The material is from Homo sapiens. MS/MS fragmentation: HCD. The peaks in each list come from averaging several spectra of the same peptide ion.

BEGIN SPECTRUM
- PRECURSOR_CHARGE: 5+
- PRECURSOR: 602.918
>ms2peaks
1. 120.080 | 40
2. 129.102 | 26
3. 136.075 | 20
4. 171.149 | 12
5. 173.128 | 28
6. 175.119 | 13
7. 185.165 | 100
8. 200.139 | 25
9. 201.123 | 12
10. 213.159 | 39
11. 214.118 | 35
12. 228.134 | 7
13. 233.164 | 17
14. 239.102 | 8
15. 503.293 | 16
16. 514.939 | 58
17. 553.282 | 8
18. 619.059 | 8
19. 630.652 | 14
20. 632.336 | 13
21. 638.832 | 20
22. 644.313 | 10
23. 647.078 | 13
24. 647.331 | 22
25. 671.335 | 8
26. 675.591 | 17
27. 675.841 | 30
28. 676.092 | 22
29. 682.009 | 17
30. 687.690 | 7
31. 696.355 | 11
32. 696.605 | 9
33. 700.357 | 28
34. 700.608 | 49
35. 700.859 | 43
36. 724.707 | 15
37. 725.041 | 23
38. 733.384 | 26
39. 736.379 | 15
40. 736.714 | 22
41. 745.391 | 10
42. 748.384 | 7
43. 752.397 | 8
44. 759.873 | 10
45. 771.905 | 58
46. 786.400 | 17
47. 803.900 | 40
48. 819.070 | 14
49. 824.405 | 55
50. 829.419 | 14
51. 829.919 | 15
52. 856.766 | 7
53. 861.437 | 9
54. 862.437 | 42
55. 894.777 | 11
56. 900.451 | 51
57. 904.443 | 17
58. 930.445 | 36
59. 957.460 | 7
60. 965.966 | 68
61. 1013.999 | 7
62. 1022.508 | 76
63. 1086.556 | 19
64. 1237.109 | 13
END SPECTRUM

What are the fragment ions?
| m/z | ion |
|---|---|
| 175.119 | y1 |
| 503.293 | y4 |
| 632.336 | y5 |
| 733.384 | y6 |
| 861.437 | y7 |
| 771.905 | y12++ |
| 514.939 | y12+++ |
| 829.419 | y13++ |
| 553.282 | y13+++ |
| 930.445 | y15++ |
| 965.966 | y16++ |
| 644.313 | y16+++ |
| 1022.508 | y17++ |
| 682.009 | y17+++ |
| 1086.556 | y18++ |
| 724.707 | y18+++ |
| 748.384 | y19+++ |
| 786.400 | y20+++ |
| 862.437 | y22+++ |
| 900.451 | y23+++ |
| 213.159 | b2 |
| 957.460 | y16-NH3++ |
| 1013.999 | y17-NH3++ |
| 185.165 | a2 |
| 173.128 | int SL-CO |
| 200.139 | int AK |
| 201.123 | int SL |
| 214.118 | int VN |
| 228.134 | int NI |
| 120.080 | imm(F) |
| 136.075 | imm(Y) |
| 725.041 | y18+++ isotope |
| 829.919 | y13++ isotope |

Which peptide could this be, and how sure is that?
LVVNIDNAKLASDDFRSKYQTEQSLR, very strong, 99%

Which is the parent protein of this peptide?
Keratin, type I cuticular Ha4 (KRT34, O76011), residues 127 to 152.